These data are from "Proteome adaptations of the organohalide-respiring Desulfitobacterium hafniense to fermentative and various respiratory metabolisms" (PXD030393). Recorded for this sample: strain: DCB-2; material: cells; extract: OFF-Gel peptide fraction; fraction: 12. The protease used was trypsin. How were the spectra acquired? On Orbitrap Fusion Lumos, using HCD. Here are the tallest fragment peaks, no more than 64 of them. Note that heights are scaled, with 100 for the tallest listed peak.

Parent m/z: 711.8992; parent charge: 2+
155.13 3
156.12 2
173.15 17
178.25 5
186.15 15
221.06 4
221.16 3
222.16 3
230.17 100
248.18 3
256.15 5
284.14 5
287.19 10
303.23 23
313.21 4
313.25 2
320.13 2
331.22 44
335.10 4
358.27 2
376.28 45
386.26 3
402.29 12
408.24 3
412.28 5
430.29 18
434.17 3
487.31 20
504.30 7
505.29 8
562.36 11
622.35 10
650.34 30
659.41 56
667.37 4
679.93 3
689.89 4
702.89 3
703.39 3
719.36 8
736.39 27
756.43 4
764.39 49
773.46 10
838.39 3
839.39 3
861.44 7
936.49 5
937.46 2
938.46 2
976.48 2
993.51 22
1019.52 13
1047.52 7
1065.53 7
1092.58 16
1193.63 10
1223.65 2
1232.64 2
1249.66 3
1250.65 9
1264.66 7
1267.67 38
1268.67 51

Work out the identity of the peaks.
- y(1) +K[TMT6plex], 376.28
- y(2) +W, 562.36
- y(3) +P, 659.41
- y(4) +N, 773.46
- y(5) +M[Dioxidation], 936.49
- y(6) +G, 993.51
- y(7) +V, 1092.58
- b(1) +[TMT6plex]-T, 331.22
- b(2) +V, 430.29
- b(3) +G, 487.31
- b(4) +M[Dioxidation], 650.34
- b(5) +N, 764.39
- b(6) +P, 861.44
- b(7) +W, 1047.52
- y(1)-H2O, 358.27
- y(4)-NH3, 756.43
- y(6)-NH3, 976.48
- b(2)-H2O, 412.28
- a(1), 303.23
- a(2), 402.29
- a(4), 622.35
- a(5), 736.39
- a(7), 1019.52
- p-H2O 2+, 702.89
- p-NH3 2+, 703.39
- GM[Dioxidation] internal, 221.06
- PW-CO internal, 256.15
- PW internal, 284.14
- VGM[Dioxidation] internal, 320.13
- GM[Dioxidation]N internal, 335.10
- VGM[Dioxidation]N internal, 434.17
- cleaved tag, 230.17

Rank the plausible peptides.
[TMT6plex]-TVGM[Dioxidation]NPWK[TMT6plex]
Certainty: 0.90